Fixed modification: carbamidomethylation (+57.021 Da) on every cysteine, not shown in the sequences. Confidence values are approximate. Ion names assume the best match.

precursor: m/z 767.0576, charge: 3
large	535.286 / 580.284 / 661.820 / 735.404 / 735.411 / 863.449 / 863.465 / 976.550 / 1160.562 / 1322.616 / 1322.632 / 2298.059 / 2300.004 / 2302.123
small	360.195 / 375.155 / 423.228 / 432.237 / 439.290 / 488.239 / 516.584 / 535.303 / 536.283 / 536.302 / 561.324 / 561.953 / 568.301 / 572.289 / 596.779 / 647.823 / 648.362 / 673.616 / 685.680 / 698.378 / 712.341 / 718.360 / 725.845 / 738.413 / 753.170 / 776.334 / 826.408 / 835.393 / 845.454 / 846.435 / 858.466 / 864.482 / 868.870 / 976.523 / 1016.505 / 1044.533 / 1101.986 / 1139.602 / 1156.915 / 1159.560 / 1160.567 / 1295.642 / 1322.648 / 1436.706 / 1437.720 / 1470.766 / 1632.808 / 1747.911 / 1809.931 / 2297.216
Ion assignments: 535.29 -> y4; 648.36 -> y5 +L; 735.40 -> y6 +S; 863.47 -> y7 +Q; 432.24 -> y7++; 976.55 -> y8 +I; 1139.60 -> y9 +Y; 375.16 -> b4; 488.24 -> b5 +I; 858.47 -> b8 +KEI; 1044.53 -> b9 +W; 1159.56 -> b10 +D; 580.28 -> b10++; 1322.63 -> b11 +Y; 661.82 -> b11++; 718.36 -> b12++ +I; 845.45 -> y7-H2O; 846.44 -> y7-NH3; 423.23 -> y7-H2O++; 712.34 -> y11-NH3++; 1632.81 -> b14-H2O; 1160.56 -> b10 13C; 1160.57 -> b10 13C
Top hit: TDASIKEIWDYIQSLPQYK at M+1
Chance of being right: 90%
Modified residues: none; Formula: C106H160N24O33; Share of listed intensity explained: 52%

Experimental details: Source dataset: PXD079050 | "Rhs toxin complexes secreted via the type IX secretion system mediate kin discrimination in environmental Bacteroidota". Source organism: Chryseobacterium nematophagum. Experimental condition: material: culture supernatant (secreted proteins); time: overnight culture; extract: TCA precipitation. Protease used: trypsin. These spectra were measured on timsTOF HT.